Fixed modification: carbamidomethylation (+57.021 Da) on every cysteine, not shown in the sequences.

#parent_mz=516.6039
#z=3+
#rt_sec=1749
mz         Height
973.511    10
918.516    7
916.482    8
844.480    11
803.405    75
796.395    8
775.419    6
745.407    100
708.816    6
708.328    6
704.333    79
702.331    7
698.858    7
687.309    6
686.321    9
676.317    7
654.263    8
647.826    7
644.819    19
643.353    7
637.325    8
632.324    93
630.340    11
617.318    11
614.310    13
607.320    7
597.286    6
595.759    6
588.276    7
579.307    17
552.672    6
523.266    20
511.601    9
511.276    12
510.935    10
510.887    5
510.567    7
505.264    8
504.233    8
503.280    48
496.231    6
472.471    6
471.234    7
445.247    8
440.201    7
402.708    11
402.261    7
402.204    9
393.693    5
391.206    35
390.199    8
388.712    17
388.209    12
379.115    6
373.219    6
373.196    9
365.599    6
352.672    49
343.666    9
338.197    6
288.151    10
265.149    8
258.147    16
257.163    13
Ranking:
#1 [+26.0157]-INHPSEVLELDQK (65%)
#2 other (35%)
Precursor neutral mass: 1546.790 Da
Peak identities: 745.407 -> y6 | 632.324 -> y5 | 704.333 -> b6 | 803.405 -> b7 | 352.672 -> b6²⁺ | 503.280 -> y4 | 391.206 -> b3 | 523.266 -> b9²⁺ | 579.307 -> y10²⁺ | 258.147 -> y2-NH3 | 614.310 -> y5-H2O | 844.480 -> y7 | 973.511 -> y8 | 288.151 -> b5²⁺ | 510.935 -> prec-NH3³⁺ | 402.204 -> b7²⁺ | 343.666 -> b6-H2O²⁺ | 686.321 -> b6-H2O | 373.196 -> b3-H2O | 916.482 -> b8 | 390.199 -> y3 | 637.325 -> b11²⁺ | 471.234 -> b4-NH3 | 647.826 -> y11²⁺ | 687.309 -> b6-NH3 | 393.693 -> b7-NH3²⁺

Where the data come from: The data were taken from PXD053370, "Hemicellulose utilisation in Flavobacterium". Sample source (organism): Flavobacterium sp. F52. Peptides were produced with trypsin as the protease. The instrument in this experiment was Orbitrap Fusion.